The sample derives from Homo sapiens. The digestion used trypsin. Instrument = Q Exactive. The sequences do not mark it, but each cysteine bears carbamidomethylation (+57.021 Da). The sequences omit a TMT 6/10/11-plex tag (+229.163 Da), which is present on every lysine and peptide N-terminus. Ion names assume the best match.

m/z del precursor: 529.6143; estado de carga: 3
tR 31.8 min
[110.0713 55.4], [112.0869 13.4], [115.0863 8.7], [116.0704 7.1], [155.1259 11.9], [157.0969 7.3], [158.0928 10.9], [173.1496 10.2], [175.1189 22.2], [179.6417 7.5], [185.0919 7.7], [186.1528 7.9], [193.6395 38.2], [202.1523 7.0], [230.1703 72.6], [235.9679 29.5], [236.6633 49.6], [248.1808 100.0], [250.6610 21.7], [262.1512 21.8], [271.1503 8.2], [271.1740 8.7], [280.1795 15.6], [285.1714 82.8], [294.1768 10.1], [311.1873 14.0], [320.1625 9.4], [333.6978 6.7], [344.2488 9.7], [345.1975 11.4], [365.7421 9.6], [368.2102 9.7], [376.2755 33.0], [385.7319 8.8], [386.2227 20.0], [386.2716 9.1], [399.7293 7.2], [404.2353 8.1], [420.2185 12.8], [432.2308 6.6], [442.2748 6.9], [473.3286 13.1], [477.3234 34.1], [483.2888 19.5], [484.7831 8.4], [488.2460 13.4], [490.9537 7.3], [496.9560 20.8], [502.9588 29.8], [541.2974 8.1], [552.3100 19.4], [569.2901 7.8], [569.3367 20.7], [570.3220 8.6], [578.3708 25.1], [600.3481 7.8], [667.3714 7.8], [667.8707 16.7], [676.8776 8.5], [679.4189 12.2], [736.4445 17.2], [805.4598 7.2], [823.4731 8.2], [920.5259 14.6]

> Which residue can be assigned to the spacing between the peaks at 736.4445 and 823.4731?
The gap is 87.0286, which matches serine (S), residue mass 87.0320.

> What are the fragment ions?
112.0869 imm(R-NH3); 193.6395 b1^2; 230.1703 intact tag; 250.6610 b2^2; 285.1714 b3-H3PO4^2; 333.6978 b4-H3PO4^2; 376.2755 y1; 386.2716 b1; 477.3234 y2; 483.2888 b2-NH3; 496.9560 p-H3PO4^3; 569.3367 b3-H3PO4; 578.3708 y3; 679.4189 y4; 736.4445 y5; 805.4598 y6-H2O; 823.4731 y6; 920.5259 y7

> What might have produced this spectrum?
RNS(+79.97)PSGTTTK [firm]

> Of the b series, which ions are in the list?
b1 and b2.

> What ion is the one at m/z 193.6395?
The ion observed at m/z 193.6395 is b1^2. It represents the first residue (R), charge 2+.

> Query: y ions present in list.
y1, y2, y3, y4, y5, y6 and y7.